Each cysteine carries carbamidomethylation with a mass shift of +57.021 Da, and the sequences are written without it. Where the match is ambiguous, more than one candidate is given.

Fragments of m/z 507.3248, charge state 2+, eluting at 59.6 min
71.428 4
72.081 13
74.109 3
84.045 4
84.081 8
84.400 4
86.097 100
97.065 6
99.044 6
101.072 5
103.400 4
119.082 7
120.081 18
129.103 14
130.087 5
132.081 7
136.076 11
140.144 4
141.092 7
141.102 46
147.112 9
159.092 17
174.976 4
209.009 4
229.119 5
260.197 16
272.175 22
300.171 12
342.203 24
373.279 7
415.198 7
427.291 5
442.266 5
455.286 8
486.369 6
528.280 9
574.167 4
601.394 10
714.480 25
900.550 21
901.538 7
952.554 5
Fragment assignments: {"147.112": "y1", "260.197": "y2", "373.279": "y3", "486.369": "y4", "601.394": "y5", "714.480": "y6", "900.550": "y7", "300.171": "b2", "528.280": "b4", "129.103": "y1-H2O", "130.087": "y1-NH3", "442.266": "y7-NH3²⁺", "272.175": "a2", "229.119": "internal LD", "342.203": "internal LDL", "415.198": "internal WLD", "455.286": "internal LDLI", "84.081": "imm. K-NH3", "86.097": "imm. L/I", "159.092": "imm. W"}
Candidate sequences:
1) IWLDLILK (confidence 99%)
PTMs: none | Monoisotopic mass: 1012.6321 Da | Error: +2.9 ppm | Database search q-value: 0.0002 | Protein: protein adenylyltransferase (ANACAC_03585, B0MIY0) | Position in protein: 124-131 | Species: Anaerostipes caccae

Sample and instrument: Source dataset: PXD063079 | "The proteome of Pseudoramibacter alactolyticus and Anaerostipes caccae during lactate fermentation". Species listed for the study: Anaerostipes caccae and Pseudoramibacter alactolyticus. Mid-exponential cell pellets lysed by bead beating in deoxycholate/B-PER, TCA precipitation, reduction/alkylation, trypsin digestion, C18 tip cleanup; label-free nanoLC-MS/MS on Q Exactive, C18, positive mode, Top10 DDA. Sample details: material: cells; time: mid-exponential phase. Protein cleavage by trypsin. Spectra from Q Exactive, fragmentation method HCD.